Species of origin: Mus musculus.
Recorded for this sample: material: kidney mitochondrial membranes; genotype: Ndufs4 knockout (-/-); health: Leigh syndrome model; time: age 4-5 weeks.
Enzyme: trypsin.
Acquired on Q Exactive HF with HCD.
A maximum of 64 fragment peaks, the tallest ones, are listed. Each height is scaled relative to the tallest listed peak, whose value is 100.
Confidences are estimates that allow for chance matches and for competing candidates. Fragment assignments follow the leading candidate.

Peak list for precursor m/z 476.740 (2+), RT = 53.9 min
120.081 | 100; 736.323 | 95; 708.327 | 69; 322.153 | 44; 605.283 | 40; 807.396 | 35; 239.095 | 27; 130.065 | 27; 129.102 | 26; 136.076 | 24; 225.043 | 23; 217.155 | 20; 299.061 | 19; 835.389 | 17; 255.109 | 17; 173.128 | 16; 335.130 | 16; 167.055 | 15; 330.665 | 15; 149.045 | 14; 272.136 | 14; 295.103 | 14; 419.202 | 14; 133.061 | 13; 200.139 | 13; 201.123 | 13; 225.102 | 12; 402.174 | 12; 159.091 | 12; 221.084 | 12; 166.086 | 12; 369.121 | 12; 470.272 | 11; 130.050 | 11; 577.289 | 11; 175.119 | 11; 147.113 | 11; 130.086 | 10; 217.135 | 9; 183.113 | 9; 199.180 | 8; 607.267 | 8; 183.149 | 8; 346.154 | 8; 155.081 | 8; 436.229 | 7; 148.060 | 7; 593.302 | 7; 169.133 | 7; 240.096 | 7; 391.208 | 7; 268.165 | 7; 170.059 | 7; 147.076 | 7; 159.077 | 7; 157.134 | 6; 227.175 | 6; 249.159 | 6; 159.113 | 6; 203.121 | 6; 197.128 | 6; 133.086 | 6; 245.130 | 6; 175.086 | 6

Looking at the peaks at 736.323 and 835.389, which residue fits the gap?
Spacing 99.066 -> valine (V), residue mass 99.068.

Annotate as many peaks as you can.
217.155 = y2, 272.136 = b2, 419.202 = b3, 605.283 = b4, 736.323 = b5, 835.389 = b6, 255.109 = b2-NH3, 402.174 = b3-NH3, 391.208 = a3, 577.289 = a4, 708.327 = a5, 807.396 = a6, 120.081 = F immonium, 159.091 = W immonium

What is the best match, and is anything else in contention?
DRFWMVV [probable]

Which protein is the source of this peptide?
Mitochondrial amidoxime reducing component 2 (Mtarc2, Q922Q1), residues 90 to 96.

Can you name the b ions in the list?
b2, b3, b4, b5 and b6.

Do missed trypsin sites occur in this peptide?
The sequence shows 1: after R2.

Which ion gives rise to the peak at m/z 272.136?
m/z 272.136 is b2: the first 2 residues (DR), charge 1+.